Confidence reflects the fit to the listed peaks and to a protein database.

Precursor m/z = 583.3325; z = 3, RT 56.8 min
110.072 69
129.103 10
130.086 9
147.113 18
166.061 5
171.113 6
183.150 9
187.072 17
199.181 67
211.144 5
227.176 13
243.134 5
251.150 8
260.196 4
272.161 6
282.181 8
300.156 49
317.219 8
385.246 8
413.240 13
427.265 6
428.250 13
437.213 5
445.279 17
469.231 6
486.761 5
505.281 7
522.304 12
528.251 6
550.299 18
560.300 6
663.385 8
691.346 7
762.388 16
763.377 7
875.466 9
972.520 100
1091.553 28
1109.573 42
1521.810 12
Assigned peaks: 147.113 (y1 +K), 260.196 (y2 +L), 317.219 (y3 +G), 445.279 (y4 +Q), 560.300 (y5 +D), 691.346 (y6 +M), 762.388 (y7 +A), 875.466 (y8 +I), 972.520 (y9 +P), 486.761 (y9 2+), 1109.573 (y10 +H), 1521.810 (y14), 227.176 (b2 +IL), 413.240 (b4 +GE), 129.103 (y1-H2O), 130.086 (y1-NH3), 427.265 (y4-H2O), 428.250 (y4-NH3), 199.181 (a2), 385.246 (a4), 171.113 (int. LG), 183.150 (int. PI-CO), 187.072 (int. GE), 211.144 (int. PI), 243.134 (int. EL), 251.150 (int. IH), 282.181 (int. PIA), 300.156 (int. LGE), 528.251 (int. PIAMD), 110.072 (immonium H)
Assignment: ILGELIHPIAMDQGLK, firm, 99%
Modifications: none
Chemical formula: C79H134N20O22S
Calculated mass: 1746.9702 Da
Precursor error: +3.1 ppm
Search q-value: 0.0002
Source protein: Elongation factor Tu (tuf, S5ZR24)
Location: 360-375

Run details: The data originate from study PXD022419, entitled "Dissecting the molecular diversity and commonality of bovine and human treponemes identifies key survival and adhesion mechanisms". Experimental condition: organism: Treponema pedis; material: cell pellet. Digestion was done with trypsin. Mass spectrometer: Q Exactive.